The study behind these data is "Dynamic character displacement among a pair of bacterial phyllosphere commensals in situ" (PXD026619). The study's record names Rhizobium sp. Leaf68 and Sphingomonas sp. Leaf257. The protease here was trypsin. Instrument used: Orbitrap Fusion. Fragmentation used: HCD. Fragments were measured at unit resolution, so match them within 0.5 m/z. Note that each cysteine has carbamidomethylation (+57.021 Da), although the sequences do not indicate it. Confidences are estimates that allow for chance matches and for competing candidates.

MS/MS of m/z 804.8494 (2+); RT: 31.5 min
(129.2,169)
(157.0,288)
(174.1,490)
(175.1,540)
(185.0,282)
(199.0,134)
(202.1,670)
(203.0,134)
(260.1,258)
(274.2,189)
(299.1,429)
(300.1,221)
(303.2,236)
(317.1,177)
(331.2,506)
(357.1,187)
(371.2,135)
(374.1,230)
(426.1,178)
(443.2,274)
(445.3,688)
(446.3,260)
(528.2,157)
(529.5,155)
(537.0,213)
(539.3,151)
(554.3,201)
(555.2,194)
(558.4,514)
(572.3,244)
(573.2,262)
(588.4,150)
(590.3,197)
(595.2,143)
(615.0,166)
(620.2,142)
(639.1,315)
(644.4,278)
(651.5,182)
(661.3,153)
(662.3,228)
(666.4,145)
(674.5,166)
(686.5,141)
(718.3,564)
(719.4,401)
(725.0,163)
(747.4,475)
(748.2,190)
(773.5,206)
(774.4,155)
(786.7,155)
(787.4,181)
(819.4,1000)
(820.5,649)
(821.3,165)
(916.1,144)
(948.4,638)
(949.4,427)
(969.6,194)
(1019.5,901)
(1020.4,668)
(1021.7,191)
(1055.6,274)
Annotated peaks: y1 = 175.1; y2 = 274.2; y3 = 331.2; y4 = 445.3; y5 = 558.4; y6 = 718.3; y7 = 819.4; y8 = 948.4; y9 = 1019.5; b2 = 202.1; b3 = 317.1; b4 = 374.1; b6 = 590.3; b7 = 661.3; b2-NH3 = 185.0; b3-H2O = 299.1; b4-NH3 = 357.1; b5-H2O = 443.2; b6-H2O = 572.3; b6-NH3 = 573.2; a2 = 174.1; y4+i = 446.3; y7+i = 820.5; y8+i = 949.4; y9+i = 1020.4
Top candidate: NSDGSEAETCLNGVR
Assignment confidence: 99%
Other candidates: none in contention
PTMs: only the fixed ones
Calculated mass: 1607.6846 Da